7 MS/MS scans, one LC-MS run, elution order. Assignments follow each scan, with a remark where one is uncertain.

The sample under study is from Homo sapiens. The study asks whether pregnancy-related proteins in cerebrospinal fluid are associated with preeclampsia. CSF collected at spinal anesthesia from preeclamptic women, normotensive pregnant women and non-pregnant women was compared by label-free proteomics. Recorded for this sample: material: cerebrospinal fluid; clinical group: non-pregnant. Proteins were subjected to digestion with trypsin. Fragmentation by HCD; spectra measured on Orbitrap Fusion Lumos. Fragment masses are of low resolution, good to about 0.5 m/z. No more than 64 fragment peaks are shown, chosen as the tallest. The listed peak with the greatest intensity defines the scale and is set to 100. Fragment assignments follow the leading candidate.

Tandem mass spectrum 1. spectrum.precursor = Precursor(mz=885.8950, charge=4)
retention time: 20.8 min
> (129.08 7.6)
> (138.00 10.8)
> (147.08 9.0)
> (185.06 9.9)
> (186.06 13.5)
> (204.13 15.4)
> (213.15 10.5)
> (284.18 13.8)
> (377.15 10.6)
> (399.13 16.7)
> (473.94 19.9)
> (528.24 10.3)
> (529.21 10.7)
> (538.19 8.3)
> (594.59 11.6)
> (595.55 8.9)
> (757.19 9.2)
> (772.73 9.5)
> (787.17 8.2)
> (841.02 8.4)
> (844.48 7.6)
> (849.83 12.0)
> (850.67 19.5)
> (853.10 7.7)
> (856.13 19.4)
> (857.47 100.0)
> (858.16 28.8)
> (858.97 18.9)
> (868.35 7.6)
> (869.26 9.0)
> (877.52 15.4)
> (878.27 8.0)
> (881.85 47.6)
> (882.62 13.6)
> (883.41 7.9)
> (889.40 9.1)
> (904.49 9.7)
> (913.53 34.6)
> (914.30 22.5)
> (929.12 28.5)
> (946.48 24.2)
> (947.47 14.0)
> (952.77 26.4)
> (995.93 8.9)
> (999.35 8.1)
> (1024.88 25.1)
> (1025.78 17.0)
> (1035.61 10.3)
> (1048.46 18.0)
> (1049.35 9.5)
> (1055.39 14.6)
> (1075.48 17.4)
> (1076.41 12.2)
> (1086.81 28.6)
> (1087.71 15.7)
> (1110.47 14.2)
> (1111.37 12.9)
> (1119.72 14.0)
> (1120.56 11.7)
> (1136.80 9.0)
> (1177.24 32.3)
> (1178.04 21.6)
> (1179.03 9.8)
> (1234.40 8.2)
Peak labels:
y1-H2O	129.08
y1	147.08
a2	185.06
b2	213.15
b3	284.18
y3	377.15
b4	399.13
y9²⁺	473.94
b8	757.19
y8	889.40
b19-H2O²⁺	904.49
b19²⁺	913.53
y9	946.48
y9 M+1	947.47
y28³⁺ or b20-H2O²⁺	952.77
y31³⁺	1048.46
y10	1075.48
y10 M+1	1076.41
y32³⁺	1086.81
b23²⁺	1119.72
b24²⁺	1177.24
Match: DPADASEAHESSSRGEAGAPGEEDIQ[+0.9840]GPTKADTEK
Match confidence: low
Other candidates: DPADASEAHESSSRGEAGAPGEEDIQGPTKADTEK at M+1 (very low)
Protein: Secretogranin-1 (CHGB, P05060); Species: Homo sapiens; Measured neutral mass: 3539.551 Da

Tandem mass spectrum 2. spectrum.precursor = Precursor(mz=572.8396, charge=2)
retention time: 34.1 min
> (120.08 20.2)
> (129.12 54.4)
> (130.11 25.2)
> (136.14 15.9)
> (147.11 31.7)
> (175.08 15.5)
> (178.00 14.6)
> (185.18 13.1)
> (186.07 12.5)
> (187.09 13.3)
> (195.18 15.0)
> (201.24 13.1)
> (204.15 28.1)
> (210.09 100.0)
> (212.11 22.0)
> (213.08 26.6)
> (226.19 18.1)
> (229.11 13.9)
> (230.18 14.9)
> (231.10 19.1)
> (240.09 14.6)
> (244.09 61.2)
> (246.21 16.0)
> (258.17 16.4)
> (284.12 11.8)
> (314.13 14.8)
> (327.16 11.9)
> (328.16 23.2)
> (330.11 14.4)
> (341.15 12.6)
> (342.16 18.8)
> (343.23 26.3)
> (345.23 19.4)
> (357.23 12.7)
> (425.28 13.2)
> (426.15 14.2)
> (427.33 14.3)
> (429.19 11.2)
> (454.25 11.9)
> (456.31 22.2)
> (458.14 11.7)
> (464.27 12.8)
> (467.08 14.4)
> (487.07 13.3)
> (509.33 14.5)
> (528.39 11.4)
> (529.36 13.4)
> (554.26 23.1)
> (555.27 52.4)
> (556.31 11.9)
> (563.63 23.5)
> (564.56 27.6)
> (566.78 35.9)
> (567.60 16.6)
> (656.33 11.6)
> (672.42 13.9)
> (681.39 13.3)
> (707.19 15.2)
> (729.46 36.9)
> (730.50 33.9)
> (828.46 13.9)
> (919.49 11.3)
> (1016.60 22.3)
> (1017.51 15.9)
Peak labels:
imm F	120.08
y1-H2O	129.12
y1	147.11
y2-NH3	187.09
y2	204.15
b2	226.19
b3	341.15
b4	454.25
y4	464.27
b6	681.39
b7	828.46
y8	919.49
y9	1016.60
y9 M+1	1017.51
Match: KPN[+0.9840]LQVFLGK
Match confidence: fairly high
Share of listed intensity explained: 21%; Protein: Kallikrein-6 (KLK6, Q92876); Species: Homo sapiens; Measured neutral mass: 1143.665 Da; Order not fixed by the main ion series: Q5-V6

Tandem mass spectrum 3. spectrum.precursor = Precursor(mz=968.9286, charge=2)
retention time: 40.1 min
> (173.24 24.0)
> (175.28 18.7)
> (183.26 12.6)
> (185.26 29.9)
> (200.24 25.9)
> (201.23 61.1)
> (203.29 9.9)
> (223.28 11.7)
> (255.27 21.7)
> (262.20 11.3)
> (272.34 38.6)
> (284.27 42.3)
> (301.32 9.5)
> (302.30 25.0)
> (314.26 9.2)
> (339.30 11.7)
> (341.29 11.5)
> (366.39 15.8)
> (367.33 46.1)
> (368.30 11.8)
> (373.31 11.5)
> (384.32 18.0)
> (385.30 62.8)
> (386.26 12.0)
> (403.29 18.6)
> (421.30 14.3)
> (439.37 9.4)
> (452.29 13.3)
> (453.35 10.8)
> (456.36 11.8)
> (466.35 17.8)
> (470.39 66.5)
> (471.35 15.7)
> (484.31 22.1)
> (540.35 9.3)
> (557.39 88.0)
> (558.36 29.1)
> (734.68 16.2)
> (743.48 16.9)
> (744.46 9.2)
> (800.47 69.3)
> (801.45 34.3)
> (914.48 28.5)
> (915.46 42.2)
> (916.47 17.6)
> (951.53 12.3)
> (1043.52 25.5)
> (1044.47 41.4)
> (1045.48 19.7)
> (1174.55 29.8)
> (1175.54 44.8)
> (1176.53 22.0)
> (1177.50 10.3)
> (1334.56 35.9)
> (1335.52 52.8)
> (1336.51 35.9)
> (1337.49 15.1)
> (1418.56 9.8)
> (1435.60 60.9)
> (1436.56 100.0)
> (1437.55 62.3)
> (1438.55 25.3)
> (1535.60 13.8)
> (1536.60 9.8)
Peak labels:
y1	175.28
b2-NH3	183.26
b2	200.24
y2-NH3	255.27
y2	272.34
b3-NH3	284.27
b3	301.32
y3	373.31
b4-H2O	384.32
b4-NH3	385.30
b4-NH3 M+1	386.26
y4-H2O	452.29
y4	470.39
y4 M+1	471.35
b5-NH3	484.31
y5-NH3	540.35
y5	557.39
y5 M+1	558.36
y6	743.48
y7	800.47
y7 M+1	801.45
y8	915.46
y8 M+1	916.47
y9	1044.47
y9 M+1	1045.48
y10	1175.54
y11	1335.52
y11 M+1	1336.51
y12-H2O	1418.56
y12	1436.56
y12 M+1	1437.55
y13	1535.60
y13 M+1	1536.60
Match: AQTTVTC[+57.0215]MEN[+0.9840]GWSPTPR
Match confidence: medium
Other candidates: AQ[+0.9840]TTVTC[+57.0215]MENGWSPTPR (very low)
Protein: Complement factor H (CFH, P08603); Species: Homo sapiens; Measured neutral mass: 1935.843 Da

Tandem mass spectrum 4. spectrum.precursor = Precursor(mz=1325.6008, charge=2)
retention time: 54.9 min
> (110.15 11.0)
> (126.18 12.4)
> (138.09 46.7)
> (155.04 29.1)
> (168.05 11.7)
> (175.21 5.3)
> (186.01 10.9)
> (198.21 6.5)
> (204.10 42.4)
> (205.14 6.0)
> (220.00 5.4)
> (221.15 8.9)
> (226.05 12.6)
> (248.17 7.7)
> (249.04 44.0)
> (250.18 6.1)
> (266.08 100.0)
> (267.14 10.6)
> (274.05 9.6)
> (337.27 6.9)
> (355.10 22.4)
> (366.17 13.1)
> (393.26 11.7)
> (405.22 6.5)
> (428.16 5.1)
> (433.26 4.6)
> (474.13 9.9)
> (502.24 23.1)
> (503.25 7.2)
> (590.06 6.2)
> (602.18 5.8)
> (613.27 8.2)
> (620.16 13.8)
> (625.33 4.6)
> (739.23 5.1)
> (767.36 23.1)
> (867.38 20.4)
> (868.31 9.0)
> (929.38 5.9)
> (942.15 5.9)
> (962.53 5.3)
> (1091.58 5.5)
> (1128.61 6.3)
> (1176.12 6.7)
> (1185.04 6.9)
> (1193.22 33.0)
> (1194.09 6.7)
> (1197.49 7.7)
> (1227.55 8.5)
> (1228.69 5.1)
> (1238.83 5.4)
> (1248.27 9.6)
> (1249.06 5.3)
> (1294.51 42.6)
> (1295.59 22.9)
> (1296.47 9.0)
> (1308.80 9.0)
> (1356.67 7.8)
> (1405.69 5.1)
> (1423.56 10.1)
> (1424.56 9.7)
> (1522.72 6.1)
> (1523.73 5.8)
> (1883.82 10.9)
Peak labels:
y1	175.21
b2-H2O	248.17
b2-NH3	249.04
b2	266.08
y3	393.26
b4-NH3	474.13
b5-H2O	602.18
b5	620.16
y5	625.33
a6	739.23
b6	767.36
y7	867.38
y7 M+1	868.31
b9	1128.61
y20²⁺	1193.22
y10	1197.49
b10	1227.55
b10 M+1	1228.69
y21-H2O²⁺	1248.27
y11	1294.51
y11 M+1	1295.59
b11	1356.67
y12-H2O	1405.69
y12	1423.56
y12 M+1	1424.56
y13	1522.72
y13 M+1	1523.73
y16	1883.82
Match: HQPQEFPTYVEPTNDEICEAFR
Match confidence: high
Share of listed intensity explained: 53%; Measured neutral mass: 2649.187 Da; Order not fixed by the main ion series: H1-Q2, P3-E5, P7-Y9, T13-D15, E16-I17, C18-E19, A20-F21

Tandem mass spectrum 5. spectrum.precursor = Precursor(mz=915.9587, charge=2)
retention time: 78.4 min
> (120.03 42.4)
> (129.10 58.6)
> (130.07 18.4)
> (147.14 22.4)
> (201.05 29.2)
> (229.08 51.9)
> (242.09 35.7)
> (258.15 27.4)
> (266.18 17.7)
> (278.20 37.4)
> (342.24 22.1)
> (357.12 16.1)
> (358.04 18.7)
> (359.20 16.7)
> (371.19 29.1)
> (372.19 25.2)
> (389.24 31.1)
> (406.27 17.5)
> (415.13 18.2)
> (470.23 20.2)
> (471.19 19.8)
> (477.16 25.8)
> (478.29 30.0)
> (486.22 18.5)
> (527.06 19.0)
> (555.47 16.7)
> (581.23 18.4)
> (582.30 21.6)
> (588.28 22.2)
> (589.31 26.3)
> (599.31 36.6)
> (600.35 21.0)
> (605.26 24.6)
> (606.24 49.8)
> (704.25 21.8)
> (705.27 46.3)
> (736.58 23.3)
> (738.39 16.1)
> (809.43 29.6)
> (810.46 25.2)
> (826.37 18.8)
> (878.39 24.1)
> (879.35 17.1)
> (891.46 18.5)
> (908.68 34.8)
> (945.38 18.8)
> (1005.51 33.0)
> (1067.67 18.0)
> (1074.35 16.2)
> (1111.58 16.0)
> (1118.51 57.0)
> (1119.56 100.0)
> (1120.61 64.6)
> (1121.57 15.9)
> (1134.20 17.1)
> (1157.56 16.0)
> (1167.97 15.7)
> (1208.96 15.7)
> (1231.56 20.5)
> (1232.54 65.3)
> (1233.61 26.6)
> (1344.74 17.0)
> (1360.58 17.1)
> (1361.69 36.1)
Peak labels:
y1-H2O	129.10
y1	147.14
a2	201.05
b2	229.08
y2	278.20
b3	342.24
y3	406.27
b4	470.23
y4	477.16
b5-H2O	581.23
b5-NH3	582.30
y5-H2O	588.28
y5-NH3	589.31
b5	599.31
y5	606.24
y6	705.27
b7-NH3	809.43
b7	826.37
y7	891.46
y8	1005.51
y9	1119.56
y9 M+1	1120.61
y10	1232.54
y10 M+1	1233.61
y11	1361.69
Match: LDLQEINNWVQ[+0.9840]AQMK
Match confidence: medium
Other candidates: LDLQEINNWVQAQ[+0.9840]MK (very low)
Protein: Pigment epithelium-derived factor (SERPINF1, P36955); Species: Homo sapiens; Measured neutral mass: 1829.903 Da

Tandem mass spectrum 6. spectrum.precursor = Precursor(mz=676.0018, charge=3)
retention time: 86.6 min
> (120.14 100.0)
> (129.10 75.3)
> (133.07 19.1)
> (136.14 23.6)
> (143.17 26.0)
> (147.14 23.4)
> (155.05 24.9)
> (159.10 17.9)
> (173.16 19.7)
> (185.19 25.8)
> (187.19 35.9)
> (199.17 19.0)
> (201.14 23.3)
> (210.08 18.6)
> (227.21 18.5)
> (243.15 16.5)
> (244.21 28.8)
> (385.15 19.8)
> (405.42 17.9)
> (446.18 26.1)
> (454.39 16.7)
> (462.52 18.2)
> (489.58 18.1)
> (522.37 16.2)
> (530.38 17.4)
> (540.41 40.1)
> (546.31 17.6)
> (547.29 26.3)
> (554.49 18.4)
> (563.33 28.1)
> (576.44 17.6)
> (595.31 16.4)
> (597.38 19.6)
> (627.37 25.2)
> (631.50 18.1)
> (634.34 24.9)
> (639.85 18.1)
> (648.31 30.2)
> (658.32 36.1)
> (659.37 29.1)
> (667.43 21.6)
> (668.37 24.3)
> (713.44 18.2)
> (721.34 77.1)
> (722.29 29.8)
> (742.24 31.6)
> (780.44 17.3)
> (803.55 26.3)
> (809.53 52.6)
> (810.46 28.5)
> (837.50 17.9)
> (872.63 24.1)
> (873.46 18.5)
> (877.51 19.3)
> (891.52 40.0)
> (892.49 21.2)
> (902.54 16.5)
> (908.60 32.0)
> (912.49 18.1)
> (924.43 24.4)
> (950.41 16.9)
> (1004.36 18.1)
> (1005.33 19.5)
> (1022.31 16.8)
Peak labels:
imm F	120.14
b2	129.10
y4	446.18
y5	547.29
b6	563.33
y6	634.34
y7	721.34
y7 M+1	722.29
y9	891.52
y9 M+1	892.49
b11-H2O	1004.36
b11	1022.31
Match: AGAFCLSEDAGLGISSTASLR
Match confidence: fairly high
Share of listed intensity explained: 29%; Measured neutral mass: 2024.984 Da; Order not fixed by the main ion series: A1-G2, A3-L6, S7-G11, G13-I14, A18-R21

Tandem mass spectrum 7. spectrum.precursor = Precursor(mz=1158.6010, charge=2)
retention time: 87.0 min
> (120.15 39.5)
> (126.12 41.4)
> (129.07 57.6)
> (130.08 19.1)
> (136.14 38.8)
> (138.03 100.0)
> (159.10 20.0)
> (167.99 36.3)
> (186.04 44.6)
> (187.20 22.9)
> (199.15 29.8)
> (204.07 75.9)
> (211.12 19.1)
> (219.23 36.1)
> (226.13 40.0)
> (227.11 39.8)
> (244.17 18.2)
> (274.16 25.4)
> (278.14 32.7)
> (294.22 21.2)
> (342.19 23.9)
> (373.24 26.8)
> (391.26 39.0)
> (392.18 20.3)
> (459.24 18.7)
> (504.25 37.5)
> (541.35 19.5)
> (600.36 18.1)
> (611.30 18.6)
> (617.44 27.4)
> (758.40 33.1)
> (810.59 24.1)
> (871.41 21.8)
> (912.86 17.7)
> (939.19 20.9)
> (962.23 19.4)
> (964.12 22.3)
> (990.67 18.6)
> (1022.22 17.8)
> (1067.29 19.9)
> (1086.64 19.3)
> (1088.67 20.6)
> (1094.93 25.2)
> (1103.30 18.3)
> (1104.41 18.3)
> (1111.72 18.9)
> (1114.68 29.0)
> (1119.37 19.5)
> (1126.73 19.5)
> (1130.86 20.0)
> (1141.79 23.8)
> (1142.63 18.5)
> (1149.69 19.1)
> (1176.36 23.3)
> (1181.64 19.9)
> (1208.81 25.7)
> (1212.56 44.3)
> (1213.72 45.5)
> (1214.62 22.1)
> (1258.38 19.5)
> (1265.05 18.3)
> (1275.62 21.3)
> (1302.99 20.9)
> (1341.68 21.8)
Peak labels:
imm F	120.15
y1-H2O	129.07
imm Y	136.14
a2	199.15
y2	294.22
b4	504.25
b5-NH3	600.36
y5	611.30
b5	617.44
y6	758.40
y7	871.41
y10	1212.56
y11	1341.68
Match: LIYNIVEEEPLMLFTTDFK at M+1
Match confidence: high
Share of listed intensity explained: 23%; Protein: Protocadherin Fat 2 (FAT2, Q9NYQ8); Species: Homo sapiens; Measured neutral mass: 2315.187 Da (M+1 peak); Order not fixed by the main ion series: L1-N4, V6-E8, P10-M12, T15-D17, F18-K19